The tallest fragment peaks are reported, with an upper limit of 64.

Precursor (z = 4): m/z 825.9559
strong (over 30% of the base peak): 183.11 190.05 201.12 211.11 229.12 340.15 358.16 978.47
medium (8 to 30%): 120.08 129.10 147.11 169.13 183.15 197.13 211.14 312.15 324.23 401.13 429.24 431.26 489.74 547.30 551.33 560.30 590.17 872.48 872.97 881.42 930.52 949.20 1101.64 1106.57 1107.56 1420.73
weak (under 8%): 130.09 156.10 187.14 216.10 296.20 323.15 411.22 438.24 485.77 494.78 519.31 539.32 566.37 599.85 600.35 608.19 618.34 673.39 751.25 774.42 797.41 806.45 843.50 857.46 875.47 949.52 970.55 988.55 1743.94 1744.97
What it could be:
1. EVEVPVVGGHAGVTILPLLSQVKPPC[+71.0371]SFTQK 0.35
Precursor neutral mass: 3299.794 Da
Explained peaks: 120.08 [Imm-F], 129.10 [y1-18], 130.09 [y1-17], 147.11 [y1], 169.13 [VP-28 internal], 183.15 [LP-28 internal], 197.13 [VP internal], 201.12 [a2], 211.11 [b2-18], 211.14 [LP internal], 216.10 [SQ internal], 229.12 [b2], 296.20 [VPV internal], 323.15 [GGHA internal], 324.23 [ILP internal], 340.15 [b3-18], 358.16 [b3], 489.74 [y8^2], 539.32 [PLLSQ internal], 547.30 [PVVGGH internal], 872.48 [y15^2], 881.42 [y7], 978.47 [y8], 1106.57 [y9], 1420.73 [y12], 1743.94 [y15]

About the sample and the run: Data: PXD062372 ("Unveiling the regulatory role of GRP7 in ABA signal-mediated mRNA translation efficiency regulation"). The sample under study is from Arabidopsis thaliana. The sample: material: seedlings, 3 days old; strain: Col-0; genotype: pACTIN2::FLAG-eL18y transgenic; extract: anti-FLAG immunoprecipitate; method: in-gel digest, nanoLC-MS/MS Q Exactive. Proteins were proteolysed with trypsin. The fragmentation method was HCD.